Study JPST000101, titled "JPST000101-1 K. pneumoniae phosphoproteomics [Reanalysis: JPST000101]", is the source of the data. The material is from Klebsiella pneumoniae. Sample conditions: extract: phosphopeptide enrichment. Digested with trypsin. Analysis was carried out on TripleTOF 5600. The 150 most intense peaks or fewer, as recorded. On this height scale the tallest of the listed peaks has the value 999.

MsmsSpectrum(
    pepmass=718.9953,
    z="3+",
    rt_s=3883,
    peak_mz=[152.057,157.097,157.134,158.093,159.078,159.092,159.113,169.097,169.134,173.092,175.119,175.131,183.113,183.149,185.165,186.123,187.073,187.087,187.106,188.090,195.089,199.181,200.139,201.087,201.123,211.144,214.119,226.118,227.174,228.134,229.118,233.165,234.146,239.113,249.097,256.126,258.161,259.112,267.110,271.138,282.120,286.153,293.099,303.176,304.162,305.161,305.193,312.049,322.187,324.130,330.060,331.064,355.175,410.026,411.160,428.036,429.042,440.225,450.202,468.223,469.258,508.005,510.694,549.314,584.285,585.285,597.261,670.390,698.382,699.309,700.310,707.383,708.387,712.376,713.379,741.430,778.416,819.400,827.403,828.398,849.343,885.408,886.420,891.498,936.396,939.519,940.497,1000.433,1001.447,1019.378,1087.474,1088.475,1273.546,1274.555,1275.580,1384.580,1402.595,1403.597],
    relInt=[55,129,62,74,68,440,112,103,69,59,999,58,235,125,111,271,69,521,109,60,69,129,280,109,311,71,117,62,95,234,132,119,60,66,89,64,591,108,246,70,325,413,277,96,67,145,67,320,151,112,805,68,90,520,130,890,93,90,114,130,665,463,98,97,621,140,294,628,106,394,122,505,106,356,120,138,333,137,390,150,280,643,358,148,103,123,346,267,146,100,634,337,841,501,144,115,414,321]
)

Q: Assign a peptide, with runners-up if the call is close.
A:
1. VWSVSGHEWSDSVDDFFR: very likely

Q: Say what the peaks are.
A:
- y1, 175.119
- y2, 322.187
- y3, 469.258
- y4, 584.285
- y5, 699.309
- y7, 885.408
- y8, 1000.433
- y9, 1087.474
- y10, 1273.546
- y11, 1402.595
- b2, 286.153
- y1-NH3, 158.093
- y2-NH3, 305.161
- y11-H2O, 1384.580
- b3-H2O, 355.175
- a2, 258.161
- internal SGH, 282.120
- internal GHE, 324.130
- internal SGHE, 411.160
- Imm-W, 159.092
- y4+i, 585.285
- y5+i, 700.310
- y9+i, 1088.475
- y10+i, 1274.555
- y11+i, 1403.597

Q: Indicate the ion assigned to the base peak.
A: What appears at m/z 175.119 is y1, namely the last residue (R), charge 1+.

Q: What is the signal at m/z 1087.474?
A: The peak at m/z 1087.474 comes from y9, that is, the last 9 residues (SDSVDDFFR), charge 1+.